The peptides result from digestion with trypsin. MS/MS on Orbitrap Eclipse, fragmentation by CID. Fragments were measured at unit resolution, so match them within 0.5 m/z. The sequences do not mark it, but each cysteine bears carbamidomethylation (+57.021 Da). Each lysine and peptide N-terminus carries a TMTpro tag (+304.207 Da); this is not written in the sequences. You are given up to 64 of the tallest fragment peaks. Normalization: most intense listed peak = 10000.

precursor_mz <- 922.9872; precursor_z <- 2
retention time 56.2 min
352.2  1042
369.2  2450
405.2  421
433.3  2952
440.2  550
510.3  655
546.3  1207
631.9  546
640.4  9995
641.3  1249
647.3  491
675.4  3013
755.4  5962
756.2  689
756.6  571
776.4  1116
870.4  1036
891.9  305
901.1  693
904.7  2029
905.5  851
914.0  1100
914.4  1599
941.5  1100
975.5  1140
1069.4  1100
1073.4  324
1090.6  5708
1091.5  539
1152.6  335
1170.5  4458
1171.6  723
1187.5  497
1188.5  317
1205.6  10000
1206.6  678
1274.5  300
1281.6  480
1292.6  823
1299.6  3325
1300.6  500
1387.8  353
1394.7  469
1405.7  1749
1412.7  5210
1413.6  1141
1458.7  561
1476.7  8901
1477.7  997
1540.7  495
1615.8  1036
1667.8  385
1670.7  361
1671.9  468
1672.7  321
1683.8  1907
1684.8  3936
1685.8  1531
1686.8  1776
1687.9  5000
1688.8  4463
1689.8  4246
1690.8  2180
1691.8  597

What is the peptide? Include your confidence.
QLETQADDSLAPPR
Probability: 99%

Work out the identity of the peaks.
352.2  y3-NH3
369.2  y3
405.2  a1
433.3  b1
440.2  y4
546.3  b2
640.4  y6
641.3  y6 isotope
647.3  a3
675.4  b3
755.4  y7
776.4  b4
870.4  y8
904.7  b5
905.5  b5 isotope
914.0  prec-H2O++
941.5  y9
975.5  b6
1069.4  y10
1073.4  b7-NH3
1090.6  b7
1091.5  b7 isotope
1152.6  y11-H2O
1170.5  y11
1171.6  y11 isotope
1187.5  b8-H2O
1205.6  b8
1206.6  b8 isotope
1274.5  b9-H2O
1281.6  y12-H2O
1292.6  b9
1299.6  y12
1300.6  y12 isotope
1387.8  b10-H2O
1394.7  y13-H2O
1405.7  b10
1412.7  y13
1413.6  y13 isotope
1458.7  b11-H2O
1476.7  b11
1477.7  b11 isotope
1670.7  b13

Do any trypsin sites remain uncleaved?
No.

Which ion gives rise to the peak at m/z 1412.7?
m/z 1412.7, ion y13, the last 13 residues (LETQADDSLAPPR), charge 1+.

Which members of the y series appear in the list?
y3, y4, y6, y7, y8, y9, y10, y11, y12 and y13.